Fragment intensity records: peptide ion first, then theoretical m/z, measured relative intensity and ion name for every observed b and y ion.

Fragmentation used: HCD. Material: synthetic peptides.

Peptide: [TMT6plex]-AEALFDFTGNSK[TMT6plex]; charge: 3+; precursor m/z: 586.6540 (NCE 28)
289.18	2	y3^2
301.21	4	b1
368.21	5	y5^2
376.28	20	y1
430.25	16	b2
441.75	2	y6^2
463.31	19	y2
501.29	100	b3
577.35	20	y3
614.37	32	b4
634.37	42	y4
735.42	17	y5
761.44	12	b5
876.47	56	b6
882.49	3	y6
1023.53	12	b7

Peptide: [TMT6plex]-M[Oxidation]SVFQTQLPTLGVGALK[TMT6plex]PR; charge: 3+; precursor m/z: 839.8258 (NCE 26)
175.12	6	y1
272.17	14	y2
315.22	2	y3^2
371.76	2	y4^2
377.21	7	b1
435.79	3	y6^2
464.24	2	b2
485.32	3	y7^2
513.83	5	y8^2
563.31	19	b3
570.38	6	y9^2
629.43	5	y3
669.43	100	y11^2
710.37	15	b4
725.97	18	y12^2
742.51	3	y4
790.00	6	y13^2
838.43	22	b5
870.57	31	y6
904.55	7	y15^2
939.48	12	b6
969.64	8	y7
978.09	11	y16^2
1026.66	40	y8
1067.54	25	b7
1071.14	11	y18^2
1123.65	14	b17^2
1139.75	6	y9
1172.18	2	b18^2
1180.62	62	b8
1240.79	6	y10
1337.85	62	y11
1450.93	5	y12

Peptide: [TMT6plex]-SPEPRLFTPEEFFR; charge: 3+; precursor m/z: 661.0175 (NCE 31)
175.12	6	y1
317.20	6	b1
398.73	6	b5^2
469.26	3	y3
543.30	57	b3
598.30	3	y4
692.38	6	b10^2
719.88	100	y11^2
756.90	11	b11^2
824.39	6	y6
830.43	6	b12^2
832.93	6	y13^2
903.97	3	b13^2
1072.51	3	y8
1185.59	3	y9

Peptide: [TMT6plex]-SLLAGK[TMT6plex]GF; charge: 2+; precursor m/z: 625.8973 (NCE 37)
317.20	82	b1
430.29	88	b2
514.85	34	b6^2
543.37	100	b3
580.37	15	y3
614.41	51	b4
637.39	61	y4
671.43	17	b5
708.42	78	y5
821.51	46	y6
934.59	22	y7

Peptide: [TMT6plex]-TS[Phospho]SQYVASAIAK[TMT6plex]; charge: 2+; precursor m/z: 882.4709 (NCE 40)
331.22	43	b1
376.28	99	y1
447.31	100	y2
498.22	6	b2
560.40	39	y3
585.25	3	b3
631.43	27	y4
713.31	9	b4
718.47	38	y5
789.50	48	y6
876.37	9	b5
888.57	19	y7
975.44	6	b6
1046.48	2	b7
1051.63	12	y8
1179.69	3	y9
1266.73	5	y10